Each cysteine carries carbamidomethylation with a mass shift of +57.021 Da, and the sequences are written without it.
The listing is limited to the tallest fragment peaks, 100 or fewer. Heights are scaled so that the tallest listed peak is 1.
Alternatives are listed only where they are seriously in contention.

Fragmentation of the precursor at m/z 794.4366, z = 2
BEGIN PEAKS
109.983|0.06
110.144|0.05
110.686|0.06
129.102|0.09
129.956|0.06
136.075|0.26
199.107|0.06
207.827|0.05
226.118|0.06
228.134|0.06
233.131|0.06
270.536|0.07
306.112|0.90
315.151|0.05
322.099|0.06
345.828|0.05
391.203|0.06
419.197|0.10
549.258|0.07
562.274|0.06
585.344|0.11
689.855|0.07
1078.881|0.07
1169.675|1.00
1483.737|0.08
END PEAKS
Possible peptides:
- TGM(ox)LPTVDIIELAAK (toss-up, 60%)
Marked peaks:
y1-H2O	129.10
internal PT	199.11
b3	306.11
a4	391.20
b4	419.20
y11++	585.34
y11	1169.68

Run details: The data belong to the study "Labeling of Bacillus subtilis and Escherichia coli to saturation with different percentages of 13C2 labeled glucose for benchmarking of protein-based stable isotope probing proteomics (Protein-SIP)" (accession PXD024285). Species in the dataset: Escherichia coli and Bacillus subtilis subsp. subtilis 6051-HGW. Cell pellets lysed in SDS/DTT buffer at 95 °C, FASP tryptic digestion; 400-800 ng peptides on C18 precolumn and 50 cm PepMap C18 column, 140 min gradient, Q Exactive Plus, MS1 resolution 70,000, data-dependent MS/MS. Recorded for this sample: strain: ATCC 6051; material: cells; medium: Bacillus minimal medium with glucose; treatment: glucose-2-13C labeling; dose: 0% 13C2 glucose (natural abundance). The digest was prepared with trypsin. The peptide ions were fragmented by HCD; the mass spectrometer was Q Exactive Plus.